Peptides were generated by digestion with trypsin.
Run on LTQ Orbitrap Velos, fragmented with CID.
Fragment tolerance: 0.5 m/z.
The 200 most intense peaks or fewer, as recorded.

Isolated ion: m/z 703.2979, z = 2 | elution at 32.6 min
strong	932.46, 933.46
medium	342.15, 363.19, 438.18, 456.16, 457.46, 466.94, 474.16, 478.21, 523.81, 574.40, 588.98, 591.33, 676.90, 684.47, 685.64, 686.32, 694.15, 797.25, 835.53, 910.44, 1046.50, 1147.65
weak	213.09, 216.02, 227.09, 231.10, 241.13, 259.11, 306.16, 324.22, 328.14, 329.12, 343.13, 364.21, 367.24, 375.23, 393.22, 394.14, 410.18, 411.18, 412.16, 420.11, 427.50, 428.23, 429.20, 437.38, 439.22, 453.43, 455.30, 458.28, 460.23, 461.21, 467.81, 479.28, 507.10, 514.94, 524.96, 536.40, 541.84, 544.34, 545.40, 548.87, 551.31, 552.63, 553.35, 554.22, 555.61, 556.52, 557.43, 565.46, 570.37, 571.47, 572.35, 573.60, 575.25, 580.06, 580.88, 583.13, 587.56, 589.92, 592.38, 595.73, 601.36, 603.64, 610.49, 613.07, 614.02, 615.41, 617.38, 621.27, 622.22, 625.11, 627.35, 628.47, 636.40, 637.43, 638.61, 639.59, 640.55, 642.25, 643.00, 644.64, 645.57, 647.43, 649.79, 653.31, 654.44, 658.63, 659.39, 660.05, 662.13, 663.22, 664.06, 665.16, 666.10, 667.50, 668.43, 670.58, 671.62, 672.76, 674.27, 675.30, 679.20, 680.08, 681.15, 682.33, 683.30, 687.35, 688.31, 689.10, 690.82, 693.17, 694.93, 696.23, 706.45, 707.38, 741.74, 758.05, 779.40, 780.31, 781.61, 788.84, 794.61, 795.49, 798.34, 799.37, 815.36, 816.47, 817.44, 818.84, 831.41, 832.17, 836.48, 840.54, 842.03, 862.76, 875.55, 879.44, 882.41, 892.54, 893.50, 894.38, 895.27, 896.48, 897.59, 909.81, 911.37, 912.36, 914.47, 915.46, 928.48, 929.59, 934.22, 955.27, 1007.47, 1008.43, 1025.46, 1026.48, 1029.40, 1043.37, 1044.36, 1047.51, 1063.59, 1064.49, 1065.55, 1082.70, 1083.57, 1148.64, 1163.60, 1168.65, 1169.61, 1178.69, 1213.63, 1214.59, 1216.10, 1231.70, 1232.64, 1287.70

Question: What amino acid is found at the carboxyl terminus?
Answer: It is arginine (R).

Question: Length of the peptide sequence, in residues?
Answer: The peptide has 12 residues.

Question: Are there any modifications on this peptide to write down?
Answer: No, there is none to report.

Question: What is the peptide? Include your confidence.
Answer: EETNPEDIDGMR
Certainty: 99%

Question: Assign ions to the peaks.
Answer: 342.15 b3-18, 363.19 y3, 364.21 y3 M+1, 456.16 b4-18, 466.94 y8^2+, 474.16 b4, 478.21 y4, 479.28 y4 M+1, 523.81 y9^2+, 574.40 y10^2+ or y5-17, 591.33 y5, 592.38 y5 M+1, 682.33 b6-18, 694.15 precursor-18^2+, 797.25 b7-18, 815.36 b7, 816.47 b7 M+1, 835.53 y7, 836.48 y7 M+1, 910.44 b8-18, 914.47 y8-18, 915.46 y8-18 M+1, 928.48 b8, 929.59 b8 M+1, 932.46 y8, 933.46 y8 M+1, 1046.50 y9, 1047.51 y9 M+1, 1147.65 y10, 1148.64 y10 M+1

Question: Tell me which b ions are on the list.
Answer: b4, b7 and b8.

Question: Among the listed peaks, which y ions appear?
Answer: y3, y4, y5, y7, y8, y9 and y10.

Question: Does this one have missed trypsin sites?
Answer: Missed sites: 0.

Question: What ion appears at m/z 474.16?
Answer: m/z: 474.16 | Ion: b4 | Description: the first 4 residues (EETN), charge 1+